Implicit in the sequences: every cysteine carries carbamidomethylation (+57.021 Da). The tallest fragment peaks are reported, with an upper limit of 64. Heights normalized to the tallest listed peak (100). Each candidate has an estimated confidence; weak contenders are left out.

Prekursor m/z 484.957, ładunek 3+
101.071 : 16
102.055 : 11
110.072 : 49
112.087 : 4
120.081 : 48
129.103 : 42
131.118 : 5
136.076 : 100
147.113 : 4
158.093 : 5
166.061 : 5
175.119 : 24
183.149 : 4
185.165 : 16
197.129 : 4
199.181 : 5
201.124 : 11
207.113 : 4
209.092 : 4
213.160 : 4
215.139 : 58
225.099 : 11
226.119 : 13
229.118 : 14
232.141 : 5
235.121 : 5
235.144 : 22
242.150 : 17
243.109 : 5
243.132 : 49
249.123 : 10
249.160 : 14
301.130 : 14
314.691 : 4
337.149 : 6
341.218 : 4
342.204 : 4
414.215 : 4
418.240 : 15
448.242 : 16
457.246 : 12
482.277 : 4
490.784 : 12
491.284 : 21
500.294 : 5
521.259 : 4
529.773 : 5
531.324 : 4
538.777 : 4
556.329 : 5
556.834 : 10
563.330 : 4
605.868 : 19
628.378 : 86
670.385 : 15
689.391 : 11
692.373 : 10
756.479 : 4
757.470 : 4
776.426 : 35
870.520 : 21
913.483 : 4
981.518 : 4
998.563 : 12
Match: IEVLQNKPLSVGR [99%]
PTMs: none
Theoretical neutral mass: 1451.8460 Da
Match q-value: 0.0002
Protein: Integrin beta-6 (Itgb6, Q9Z0T9)
Residues: 82-94
Observed mass: 1451.849 Da
Order taken from the database: S10-V11
Marked peaks:
101.071 : 16 Imm-Q
102.055 : 11 Imm-E
110.072 : 49 none
112.087 : 4 Imm-R-NH3
120.081 : 48 none
129.103 : 42 none
131.118 : 5 none
136.076 : 100 none
147.113 : 4 none
158.093 : 5 y1-NH3
166.061 : 5 none
175.119 : 24 y1
183.149 : 4 none
185.165 : 16 none
197.129 : 4 none
199.181 : 5 none
201.124 : 11 none
207.113 : 4 none
209.092 : 4 none
213.160 : 4 none
215.139 : 58 a2
225.099 : 11 none
226.119 : 13 none
229.118 : 14 none
232.141 : 5 y2
235.121 : 5 none
235.144 : 22 none
242.150 : 17 none
243.109 : 5 none
243.132 : 49 b2
249.123 : 10 none
249.160 : 14 none
301.130 : 14 none
314.691 : 4 y6^2
337.149 : 6 none
341.218 : 4 VLQ internal
342.204 : 4 b3
414.215 : 4 none
418.240 : 15 y4
448.242 : 16 none
457.246 : 12 none
482.277 : 4 none
490.784 : 12 y9-H2O^2
491.284 : 21 y9-NH3^2
500.294 : 5 none
521.259 : 4 none
529.773 : 5 none
531.324 : 4 y5
538.777 : 4 none
556.329 : 5 y10^2
556.834 : 10 none
563.330 : 4 none
605.868 : 19 y11^2
628.378 : 86 y6
670.385 : 15 y12^2
689.391 : 11 none
692.373 : 10 none
756.479 : 4 y7
757.470 : 4 none
776.426 : 35 none
870.520 : 21 y8
913.483 : 4 none
981.518 : 4 none
998.563 : 12 y9

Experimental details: The sample material stems from Mus musculus. Experimental condition: strain: GAN-KP gastric cancer cells; material: extracellular vesicles from conditioned medium. The proteins had been digested by trypsin. Data were collected on Q Exactive.